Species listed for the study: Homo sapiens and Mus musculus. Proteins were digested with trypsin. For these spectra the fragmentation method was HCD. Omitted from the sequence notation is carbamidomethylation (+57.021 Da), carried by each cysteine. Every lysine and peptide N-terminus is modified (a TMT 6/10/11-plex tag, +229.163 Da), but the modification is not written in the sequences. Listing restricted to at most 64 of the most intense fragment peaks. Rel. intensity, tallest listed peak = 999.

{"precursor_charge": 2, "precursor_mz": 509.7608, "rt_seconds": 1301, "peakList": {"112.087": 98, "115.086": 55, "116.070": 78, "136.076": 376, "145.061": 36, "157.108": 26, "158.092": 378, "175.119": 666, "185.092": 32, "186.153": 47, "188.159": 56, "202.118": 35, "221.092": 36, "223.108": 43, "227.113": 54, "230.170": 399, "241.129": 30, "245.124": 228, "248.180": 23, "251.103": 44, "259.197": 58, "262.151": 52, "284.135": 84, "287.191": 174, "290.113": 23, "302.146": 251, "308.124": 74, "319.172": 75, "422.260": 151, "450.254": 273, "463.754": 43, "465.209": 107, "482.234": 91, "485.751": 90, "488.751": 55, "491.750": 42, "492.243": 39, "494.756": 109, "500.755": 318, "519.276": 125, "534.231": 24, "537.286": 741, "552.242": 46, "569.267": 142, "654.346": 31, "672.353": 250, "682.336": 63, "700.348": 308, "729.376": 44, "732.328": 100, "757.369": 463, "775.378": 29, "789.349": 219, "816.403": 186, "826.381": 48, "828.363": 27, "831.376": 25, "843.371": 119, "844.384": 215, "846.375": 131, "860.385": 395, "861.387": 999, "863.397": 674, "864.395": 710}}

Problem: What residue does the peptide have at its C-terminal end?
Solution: Residue: arginine (R).

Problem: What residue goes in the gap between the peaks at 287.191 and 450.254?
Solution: They sit 163.063 apart, and that matches tyrosine (Y) (residue mass 163.063).

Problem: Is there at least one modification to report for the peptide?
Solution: No reportable modification.

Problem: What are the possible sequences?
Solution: GYSYGSR
Confidence: high, 99%
Alternatives: nothing close

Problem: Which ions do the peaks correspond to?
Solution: 175.119 = y1, 262.151 = y2, 319.172 = y3, 482.234 = y4, 569.267 = y5, 732.328 = y6, 287.191 = b1, 450.254 = b2, 537.286 = b3, 700.348 = b4, 757.369 = b5, 157.108 = y1-H2O, 158.092 = y1-NH3, 245.124 = y2-NH3, 302.146 = y3-NH3, 465.209 = y4-NH3, 552.242 = y5-NH3, 519.276 = b3-H2O, 682.336 = b4-H2O, 259.197 = a1, 422.260 = a2, 672.353 = a4, 729.376 = a5, 500.755 = precursor-H2O++, 145.061 = GS internal, 221.092 = YG internal, 223.108 = YS-CO internal, 251.103 = YS internal, 290.113 = SYG-H2O internal, 308.124 = SYG internal, 112.087 = imm. R-NH3, 136.076 = imm. Y, 230.170 = intact tag

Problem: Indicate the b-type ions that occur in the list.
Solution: b1, b2, b3, b4 and b5.

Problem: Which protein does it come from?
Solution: Serine/arginine-rich splicing factor 6 (SRSF6, Q13247, Homo sapiens), residues 79 to 85 (other genes whose proteins hold it: 1).